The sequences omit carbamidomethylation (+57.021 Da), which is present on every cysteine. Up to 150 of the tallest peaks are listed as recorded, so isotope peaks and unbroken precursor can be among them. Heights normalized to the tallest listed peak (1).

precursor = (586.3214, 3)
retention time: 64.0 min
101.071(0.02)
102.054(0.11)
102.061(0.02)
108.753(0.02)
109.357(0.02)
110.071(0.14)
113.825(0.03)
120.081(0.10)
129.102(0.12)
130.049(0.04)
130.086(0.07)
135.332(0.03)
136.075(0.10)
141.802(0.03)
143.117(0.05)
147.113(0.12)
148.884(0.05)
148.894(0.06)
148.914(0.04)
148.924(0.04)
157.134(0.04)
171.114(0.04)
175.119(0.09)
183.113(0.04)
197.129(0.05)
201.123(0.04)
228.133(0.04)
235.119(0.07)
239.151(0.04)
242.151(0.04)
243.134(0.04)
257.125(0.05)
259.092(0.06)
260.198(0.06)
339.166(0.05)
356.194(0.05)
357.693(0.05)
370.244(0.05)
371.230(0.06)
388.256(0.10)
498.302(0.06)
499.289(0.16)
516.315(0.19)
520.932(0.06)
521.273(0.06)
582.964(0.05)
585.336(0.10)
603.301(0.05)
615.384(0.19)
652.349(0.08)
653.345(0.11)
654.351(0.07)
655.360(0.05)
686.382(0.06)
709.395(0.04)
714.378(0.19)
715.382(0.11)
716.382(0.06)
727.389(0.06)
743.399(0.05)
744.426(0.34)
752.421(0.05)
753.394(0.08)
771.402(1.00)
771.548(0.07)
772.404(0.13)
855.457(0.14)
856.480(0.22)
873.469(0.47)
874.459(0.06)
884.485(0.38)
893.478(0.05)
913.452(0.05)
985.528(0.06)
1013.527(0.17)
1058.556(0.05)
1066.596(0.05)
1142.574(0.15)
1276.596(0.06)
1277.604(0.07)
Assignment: VRLSEEGLEEVQQLK (near certain)
Elemental formula: C75H129N21O27 | Explained intensity: 68% | Backbone bonds with an ion: 9 of 14 | From protein: non-specific serine/threonine protein kinase (ROP16, A0A125YY08) | Protein positions: 292-306 | Order taken from the database: V1-E6
Fragment matches: 101.071: imm(Q), 102.054: imm(E), 120.081: b2-NH3 2+, 129.102: y1-H2O, 130.086: y1-NH3, 143.117: internal-GL-CO, 147.113: y1, 171.114: internal-GL, 183.113: internal-LS-H2O, 201.123: internal-LS, 228.133: internal-VQ, 239.151: b2-NH3, 242.151: internal-QL, 243.134: internal-LE, 257.125: internal-QQ, 259.092: internal-EE, 260.198: y2, 356.194: internal-VQQ, 357.693: b6 2+, 370.244: y3-H2O, 371.230: y3-NH3, 388.256: y3, 498.302: y4-H2O, 499.289: y4-NH3, 516.315: y4, 615.384: y5, 686.382: a6, 714.378: b6, 715.382: b6 isotope, 716.382: b6 2nd isotope, 744.426: y6, 753.394: b7-H2O, 771.402: b7, 772.404: b7 isotope, 855.457: y7-H2O, 873.469: y7, 884.485: b8, 985.528: a9, 1013.527: b9, 1142.574: b10

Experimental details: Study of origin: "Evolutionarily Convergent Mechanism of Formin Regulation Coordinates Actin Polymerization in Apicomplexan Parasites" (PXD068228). The sample was obtained from Toxoplasma gondii ME49. Experimental condition: strain: ME49; extract: in-gel tryptic digest. Proteins were digested with trypsin. These spectra were measured on Orbitrap Eclipse.